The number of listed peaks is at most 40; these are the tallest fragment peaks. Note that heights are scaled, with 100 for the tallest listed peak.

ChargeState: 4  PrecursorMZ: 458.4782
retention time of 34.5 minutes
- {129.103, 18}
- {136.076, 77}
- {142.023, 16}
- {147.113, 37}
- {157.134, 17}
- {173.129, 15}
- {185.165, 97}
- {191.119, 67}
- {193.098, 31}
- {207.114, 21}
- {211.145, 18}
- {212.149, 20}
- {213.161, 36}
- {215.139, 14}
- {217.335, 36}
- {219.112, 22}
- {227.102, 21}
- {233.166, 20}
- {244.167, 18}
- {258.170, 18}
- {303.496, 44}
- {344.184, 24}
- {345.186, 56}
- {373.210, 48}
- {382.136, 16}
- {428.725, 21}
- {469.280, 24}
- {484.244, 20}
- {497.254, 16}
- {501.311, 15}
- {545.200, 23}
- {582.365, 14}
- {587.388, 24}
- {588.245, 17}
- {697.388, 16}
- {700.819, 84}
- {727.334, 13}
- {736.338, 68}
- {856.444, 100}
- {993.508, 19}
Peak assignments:
mz,ion
147.11,y_1
373.21,y_3
501.31,y_4
856.44,y_7
428.73,y_7++
993.51,y_8
497.25,y_8++
700.82,y_11++
736.34,y_12++
213.16,b_2
129.10,y_1-H2O
727.33,y_12-H2O++
185.17,a_2
191.12,FA-CO internal
219.11,FA internal
227.10,PE internal
382.14,EDH internal
484.24,PEEK internal
545.20,YEDH internal
136.08,imm. Y
Interpretation: VLFAYEDHPEEKPEK
P(correct): 0.99
Competing matches: nothing close
Modified residues: none
Elemental formula: C84H123N19O27
Explained intensity: 64%
Source protein: Signal peptide peptidase (spp, A7KX19)
Protein positions: 351-365
Protein's organism: Drosophila melanogaster
Measured neutral mass: 1829.884 Da
Order not fixed by the main ion series: V1-L2, Y5-D7, P9-E11, P13-E14

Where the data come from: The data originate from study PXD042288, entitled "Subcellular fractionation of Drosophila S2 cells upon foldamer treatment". The sample was obtained from Drosophila melanogaster. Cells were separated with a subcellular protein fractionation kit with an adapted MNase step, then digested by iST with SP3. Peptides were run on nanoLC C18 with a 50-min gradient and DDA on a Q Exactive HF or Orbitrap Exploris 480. Conditions of this sample: material: cultured cells; medium: Schneider's Drosophila medium; time: 48 h. Peptides were generated by digestion with trypsin. Instrument: Q Exactive HF (fragmentation by HCD).